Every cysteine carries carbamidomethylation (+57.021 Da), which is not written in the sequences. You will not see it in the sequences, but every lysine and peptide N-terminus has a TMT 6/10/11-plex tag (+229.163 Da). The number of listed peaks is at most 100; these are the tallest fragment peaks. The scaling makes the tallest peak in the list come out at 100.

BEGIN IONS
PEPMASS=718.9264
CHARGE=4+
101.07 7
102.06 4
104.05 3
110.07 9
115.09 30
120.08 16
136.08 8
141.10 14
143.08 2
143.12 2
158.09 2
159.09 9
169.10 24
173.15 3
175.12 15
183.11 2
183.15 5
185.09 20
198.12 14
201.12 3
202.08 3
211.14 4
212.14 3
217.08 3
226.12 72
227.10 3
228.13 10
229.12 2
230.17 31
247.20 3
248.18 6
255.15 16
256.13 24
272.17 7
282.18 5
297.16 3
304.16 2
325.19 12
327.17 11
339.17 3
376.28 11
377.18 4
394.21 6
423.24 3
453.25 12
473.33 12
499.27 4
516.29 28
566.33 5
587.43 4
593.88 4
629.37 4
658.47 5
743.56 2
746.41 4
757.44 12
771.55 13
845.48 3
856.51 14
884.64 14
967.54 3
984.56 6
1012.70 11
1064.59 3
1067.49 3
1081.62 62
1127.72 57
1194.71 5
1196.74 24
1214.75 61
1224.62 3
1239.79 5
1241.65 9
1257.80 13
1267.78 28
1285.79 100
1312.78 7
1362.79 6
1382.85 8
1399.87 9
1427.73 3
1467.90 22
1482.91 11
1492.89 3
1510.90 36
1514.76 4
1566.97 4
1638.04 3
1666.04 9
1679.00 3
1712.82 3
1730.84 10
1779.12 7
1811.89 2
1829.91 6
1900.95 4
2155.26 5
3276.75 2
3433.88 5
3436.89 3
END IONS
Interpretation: KALLQDSAPQPALPQVQIPFPR
Conf.: 99%
Other possibilities: none
Elemental formula: C127[13C]8H220N32[15N]2O34
Theoretical neutral mass: 2871.6740 Da
Backbone bonds with an ion: 19 of 21
Protein match: Mitotic deacetylase-associated SANT domain protein (MIDEAS, Q6PJG2)
Protein positions: 323-344
Order not fixed by the main ion series: P11-A12, P19-F20
Labelled peaks: 101.07: imm Q, 120.08: imm F, 141.10: internal AP-CO, 158.09: y1-NH3, 169.10: internal AP, 175.12: y1, 183.15: internal LP-CO, 198.12: internal PQ-CO, 211.14: internal LP, 226.12: internal PQ, 228.13: internal QV, 230.17: cleaved tag, 255.15: y2-NH3, 256.13: internal SAP, 272.17: y2, 282.18: internal PAL, 297.16: internal APQ, 325.19: internal PQV, 394.21: internal APQP, 453.25: internal PQVQ, 499.27: y4-NH3, 516.29: y4, 566.33: internal PQVQI, 587.43: b1, 629.37: y5, 658.47: b2, 743.56: a3, 757.44: y6, 771.55: b3, 856.51: y7, 884.64: b4, 967.54: y8-NH3, 984.56: y8, 1012.70: b5, 1064.59: y9-NH3, 1081.62: y9, 1127.72: b6, 1194.71: y10, 1196.74: b7-H2O, 1214.75: b7, 1257.80: a8, 1267.78: b8-H2O, 1285.79: b8, 1362.79: y12, 1382.85: b9, 1482.91: a10, 1492.89: b10-H2O, 1510.90: b10, 1679.00: b12

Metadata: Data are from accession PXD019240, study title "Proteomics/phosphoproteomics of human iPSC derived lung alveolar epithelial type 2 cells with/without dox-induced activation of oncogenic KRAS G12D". Biological source: Homo sapiens. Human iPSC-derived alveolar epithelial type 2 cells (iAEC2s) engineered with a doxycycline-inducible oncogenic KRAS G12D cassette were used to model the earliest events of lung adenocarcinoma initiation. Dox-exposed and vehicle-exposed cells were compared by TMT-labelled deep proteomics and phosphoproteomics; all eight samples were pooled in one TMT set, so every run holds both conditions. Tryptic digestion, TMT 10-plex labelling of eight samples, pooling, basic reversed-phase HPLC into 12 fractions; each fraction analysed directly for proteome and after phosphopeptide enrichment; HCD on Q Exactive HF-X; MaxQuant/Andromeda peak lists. Sample details: strain: iPSC line with NKX2-1 GFP and SFTPC tdTomato reporters; material: iPSC-derived alveolar epithelial type 2 cells; genotype: doxycycline-inducible KRAS G12D in AAVS1; extract: whole proteome; tmt mix: doxycycline vs vehicle. Digest: trypsin. The instrument was Q Exactive HF-X. Processing: isotope clusters collapsed and converted to charge 1; other peaks left as measured.